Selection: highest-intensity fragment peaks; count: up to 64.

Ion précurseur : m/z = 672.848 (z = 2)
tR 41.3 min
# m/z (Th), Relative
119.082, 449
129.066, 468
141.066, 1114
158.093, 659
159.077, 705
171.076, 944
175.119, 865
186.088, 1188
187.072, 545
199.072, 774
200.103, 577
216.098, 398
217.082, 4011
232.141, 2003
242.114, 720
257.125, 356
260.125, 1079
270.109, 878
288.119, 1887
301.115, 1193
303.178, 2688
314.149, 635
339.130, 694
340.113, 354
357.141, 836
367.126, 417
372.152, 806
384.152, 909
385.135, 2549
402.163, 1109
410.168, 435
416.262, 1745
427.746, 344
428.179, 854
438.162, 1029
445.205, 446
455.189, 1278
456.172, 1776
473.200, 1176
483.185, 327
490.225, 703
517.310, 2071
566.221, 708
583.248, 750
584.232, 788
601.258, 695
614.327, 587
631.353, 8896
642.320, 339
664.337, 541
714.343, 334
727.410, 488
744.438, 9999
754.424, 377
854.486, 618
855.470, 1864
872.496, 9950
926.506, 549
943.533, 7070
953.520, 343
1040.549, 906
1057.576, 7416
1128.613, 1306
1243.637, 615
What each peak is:
129.066,int. AG
158.093,y1-NH3+
159.077,int. N[Deamidated]A-CO
175.119,y1+
186.088,int. AN
187.072,int. N[Deamidated]A
199.072,b2-H2O+
200.103,int. AQ
216.098,int. NT
217.082,b2+
232.141,y2+
257.125,int. ANA
260.125,a3+
270.109,b3-H2O+
288.119,b3+
301.115,int. N[Deamidated]AN
303.178,y3+
314.149,int. NAQ
372.152,int. N[Deamidated]ANA
384.152,b4-H2O+
385.135,b4-NH3+
402.163,b4+
416.262,y4+
427.746,y8-H2O++
445.205,a5+
455.189,b5-H2O+
456.172,b5-NH3+
473.200,b5+
517.310,y5+
583.248,b6-H2O+
584.232,b6-NH3+
601.258,b6+
614.327,y6-NH3+
631.353,y6+
664.337,precursor-NH3++
714.343,b7+
727.410,y7-NH3+
744.438,y7+
854.486,y8-H2O+
855.470,y8-NH3+
872.496,y8+
926.506,y9-NH3+
943.533,y9+
1040.549,y10-NH3+
1057.576,y10+
1128.613,y11+
1243.637,y12+
Ranked matches:
  TN[Deamidated]ANAQINTLAGR 0.99
PTMs: deamidation on N2 | Formula: C54H93N19O21 | Intensity explained: 89% | Backbone bonds with an ion: 12 of 12 | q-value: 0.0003 | Stretches of unproven order: none

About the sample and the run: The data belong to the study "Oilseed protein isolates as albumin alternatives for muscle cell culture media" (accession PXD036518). Alkaline extraction (pH 12.5), acid precipitation (pH 4.5), resolubilization at pH 7.2, 3 kDa ultrafiltration; DTT/IAA, S-trap trypsin digestion; nanoLC C18 100-min gradient, Orbitrap Exploris 480 DDA. Recorded for this sample: organism: Brassica napus; material: rapeseed protein isolate; extract: alkaline extraction, acid precipitation, soluble at pH 7.2, ultrafiltration 3 kDa. Cleaved with trypsin. Instrument: Orbitrap Exploris 480, HCD.